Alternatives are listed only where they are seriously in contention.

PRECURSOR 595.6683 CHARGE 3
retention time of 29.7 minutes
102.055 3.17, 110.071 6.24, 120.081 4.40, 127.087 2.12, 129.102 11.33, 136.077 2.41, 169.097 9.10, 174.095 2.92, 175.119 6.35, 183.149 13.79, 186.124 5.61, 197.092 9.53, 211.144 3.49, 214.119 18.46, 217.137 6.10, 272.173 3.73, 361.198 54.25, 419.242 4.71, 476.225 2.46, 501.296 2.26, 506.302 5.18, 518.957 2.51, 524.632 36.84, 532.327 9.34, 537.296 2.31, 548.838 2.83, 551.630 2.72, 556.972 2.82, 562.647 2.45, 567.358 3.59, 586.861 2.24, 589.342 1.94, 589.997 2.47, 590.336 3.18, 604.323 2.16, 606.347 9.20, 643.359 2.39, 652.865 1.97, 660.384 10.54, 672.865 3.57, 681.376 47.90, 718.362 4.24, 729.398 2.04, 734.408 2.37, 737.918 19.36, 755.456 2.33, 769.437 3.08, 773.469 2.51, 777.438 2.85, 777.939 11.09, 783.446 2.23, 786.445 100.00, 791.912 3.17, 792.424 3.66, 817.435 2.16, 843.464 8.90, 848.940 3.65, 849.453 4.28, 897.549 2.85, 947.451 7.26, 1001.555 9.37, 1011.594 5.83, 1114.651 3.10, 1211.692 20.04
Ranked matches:
  VNPIGFRLAVNKDWR	very high
Calculated mass: 1783.9846 Da
Intensity explained: 66%
Cleavages seen: 12 of 14
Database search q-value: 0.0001
Species: Akkermansia muciniphila
Precursor neutral mass: 1783.983 Da
Peak labels: [(175.119, "y1 +R"), (361.198, "y2 +W"), (476.225, "y3 +D"), (604.323, "y4 +K"), (718.362, "y5 +N"), (817.435, "y6 +V"), (1001.555, "y8 +LA"), (652.865, "y10²⁺ +FR"), (681.376, "y11²⁺ +G"), (737.918, "y12²⁺ +I"), (786.445, "y13²⁺ +P"), (524.632, "y13³⁺"), (843.464, "y14²⁺ +N"), (562.647, "y14³⁺"), (214.119, "b2 +VN"), (672.865, "y11-NH3²⁺"), (729.398, "y12-NH3²⁺"), (777.438, "y13-H2O²⁺"), (197.092, "b2-NH3"), (186.124, "a2"), (589.997, "precursor-NH3³⁺"), (183.149, "PI-CO internal"), (211.144, "PI internal"), (120.081, "imm F"), (590.336, "precursor-NH3³⁺ isotope")]

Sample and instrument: Taxon: Akkermansia muciniphila ATCC BAA-835. Sample details: strain: MucT (ATCC BAA-835); material: cells; medium: basal medium; treatment: vehicle control; time: 12 h. Proteins were proteolysed with trypsin. Recorded with HCD fragmentation (instrument: Orbitrap Exploris 480).